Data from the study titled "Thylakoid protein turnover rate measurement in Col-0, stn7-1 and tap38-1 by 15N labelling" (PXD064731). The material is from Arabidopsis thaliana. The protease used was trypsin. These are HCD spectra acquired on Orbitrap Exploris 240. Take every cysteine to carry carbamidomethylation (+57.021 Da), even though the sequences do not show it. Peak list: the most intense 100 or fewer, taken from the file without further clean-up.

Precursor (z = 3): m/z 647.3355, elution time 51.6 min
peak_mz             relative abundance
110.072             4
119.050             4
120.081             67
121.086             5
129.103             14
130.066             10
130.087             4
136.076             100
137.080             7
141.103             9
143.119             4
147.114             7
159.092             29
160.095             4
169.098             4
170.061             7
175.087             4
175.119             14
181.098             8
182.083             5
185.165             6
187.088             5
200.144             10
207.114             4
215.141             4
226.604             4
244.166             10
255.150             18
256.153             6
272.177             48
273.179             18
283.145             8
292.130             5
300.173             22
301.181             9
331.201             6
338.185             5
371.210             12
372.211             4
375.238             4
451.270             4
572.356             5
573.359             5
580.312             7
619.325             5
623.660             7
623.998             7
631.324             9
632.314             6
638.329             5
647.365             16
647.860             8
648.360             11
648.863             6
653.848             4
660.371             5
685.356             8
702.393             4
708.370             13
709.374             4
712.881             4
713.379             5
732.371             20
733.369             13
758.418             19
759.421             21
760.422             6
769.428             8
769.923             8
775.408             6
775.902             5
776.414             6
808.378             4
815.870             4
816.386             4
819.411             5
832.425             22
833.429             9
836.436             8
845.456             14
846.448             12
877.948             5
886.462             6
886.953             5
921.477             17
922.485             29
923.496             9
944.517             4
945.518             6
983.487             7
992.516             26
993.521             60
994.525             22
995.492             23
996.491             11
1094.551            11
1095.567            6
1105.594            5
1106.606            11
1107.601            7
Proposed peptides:
  KAQVEEFYVITWNSPK isolated at M+1, likely, 70%
  KAQVEEFYVITWN(deam)SPK, long shot, 5%
Peak labels, assuming the first: 120.081 [immonium F] | 121.086 [immonium F M+1] | 129.103 [y1-H2O] | 130.087 [y1-NH3] | 136.076 [immonium Y] | 137.080 [immonium Y M+1] | 147.114 [y1] | 159.092 [immonium W] | 160.095 [immonium W M+1] | 200.144 [b2] | 244.166 [y2] | 331.201 [y3] | 619.325 [y10-NH3^2] | 631.324 [y5] | 685.356 [b6] | 732.371 [y6] | 733.369 [y6 M+1] | 832.425 [b7] | 833.429 [b7 M+1] | 845.456 [y7] | 944.517 [y8] | 945.518 [y8 M+1] | 995.492 [b8] | 996.491 [b8 M+1] | 1094.551 [b9]